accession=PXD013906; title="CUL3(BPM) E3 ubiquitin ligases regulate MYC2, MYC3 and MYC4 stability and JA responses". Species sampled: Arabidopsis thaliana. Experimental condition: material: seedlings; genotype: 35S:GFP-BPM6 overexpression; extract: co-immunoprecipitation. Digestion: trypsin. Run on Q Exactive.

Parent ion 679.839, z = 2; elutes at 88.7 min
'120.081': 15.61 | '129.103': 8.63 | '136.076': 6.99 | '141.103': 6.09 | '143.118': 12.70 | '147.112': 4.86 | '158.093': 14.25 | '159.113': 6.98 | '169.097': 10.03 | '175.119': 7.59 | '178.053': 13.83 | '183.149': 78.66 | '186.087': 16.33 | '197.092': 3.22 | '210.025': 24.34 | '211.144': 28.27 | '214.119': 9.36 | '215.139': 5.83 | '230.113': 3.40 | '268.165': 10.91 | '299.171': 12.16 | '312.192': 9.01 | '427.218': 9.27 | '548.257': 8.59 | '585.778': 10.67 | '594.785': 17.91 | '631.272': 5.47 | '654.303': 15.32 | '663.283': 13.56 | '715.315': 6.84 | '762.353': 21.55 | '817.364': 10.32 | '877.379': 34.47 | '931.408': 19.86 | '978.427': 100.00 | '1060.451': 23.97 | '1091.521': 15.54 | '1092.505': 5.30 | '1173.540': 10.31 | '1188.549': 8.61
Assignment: GLPITDVDH[Oxidation]YGR (prob. 70%)
Observed mass: 1357.663 Da
Fragment annotation: y1 +R 175.119, y4 +H[Oxidation]YG 548.257, y5 +D 663.283, y6 +V 762.353, y7 +D 877.379, y8 +T 978.427, y10^2+ +PI 594.785, b3 +GLP 268.165, y1-NH3 158.093, y10-H2O^2+ 585.778, a2 143.118, LP-CO internal 183.149, LP internal 211.144, IT internal 215.139, PIT internal 312.192, PITD internal 427.218, imm(Y) 136.076